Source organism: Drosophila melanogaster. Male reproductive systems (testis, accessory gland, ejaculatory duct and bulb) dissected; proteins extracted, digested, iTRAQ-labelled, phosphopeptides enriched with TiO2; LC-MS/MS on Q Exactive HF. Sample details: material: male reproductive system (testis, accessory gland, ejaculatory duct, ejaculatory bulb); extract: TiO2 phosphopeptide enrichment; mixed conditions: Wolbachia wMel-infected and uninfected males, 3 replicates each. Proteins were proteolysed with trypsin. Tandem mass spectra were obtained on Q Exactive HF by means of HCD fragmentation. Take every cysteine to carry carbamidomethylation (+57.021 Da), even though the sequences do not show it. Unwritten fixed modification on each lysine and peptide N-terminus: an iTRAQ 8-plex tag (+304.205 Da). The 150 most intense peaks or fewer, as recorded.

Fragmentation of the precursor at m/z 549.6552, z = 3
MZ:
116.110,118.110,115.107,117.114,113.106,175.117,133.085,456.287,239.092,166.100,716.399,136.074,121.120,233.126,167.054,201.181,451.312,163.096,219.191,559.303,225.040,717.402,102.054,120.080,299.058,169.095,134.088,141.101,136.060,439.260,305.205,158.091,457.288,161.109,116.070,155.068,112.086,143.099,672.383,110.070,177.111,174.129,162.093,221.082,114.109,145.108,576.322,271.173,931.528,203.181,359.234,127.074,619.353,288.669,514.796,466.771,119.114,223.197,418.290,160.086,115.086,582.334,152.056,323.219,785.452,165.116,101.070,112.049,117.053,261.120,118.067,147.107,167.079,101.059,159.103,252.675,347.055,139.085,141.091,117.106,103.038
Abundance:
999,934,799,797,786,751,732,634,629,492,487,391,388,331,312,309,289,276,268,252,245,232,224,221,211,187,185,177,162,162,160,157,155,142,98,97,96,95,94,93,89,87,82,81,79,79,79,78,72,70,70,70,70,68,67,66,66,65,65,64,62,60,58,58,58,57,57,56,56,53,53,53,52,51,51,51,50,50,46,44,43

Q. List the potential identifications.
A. RDLLEPYPALR
Assignment confidence: 99%

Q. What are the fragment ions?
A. 102.054 [imm. E], 112.086 [imm. R-NH3], 113.106 [tag reporter], 114.109 [tag reporter], 115.107 [tag reporter], 116.110 [tag reporter], 117.106 [tag reporter], 117.114 [tag reporter], 118.110 [tag reporter], 119.114 [tag reporter], 121.120 [tag reporter], 136.074 [imm. Y], 158.091 [y1-NH3], 175.117 [y1], 271.173 [y2-NH3], 288.669 [b2++], 359.234 [y3], 439.260 [y4-NH3], 456.287 [y4], 457.288 [y4 13C], 514.796 [b6++], 559.303 [b2-NH3], 576.322 [b2], 619.353 [y5], 672.383 [b3-NH3], 716.399 [y6], 717.402 [y6 13C], 931.528 [b5]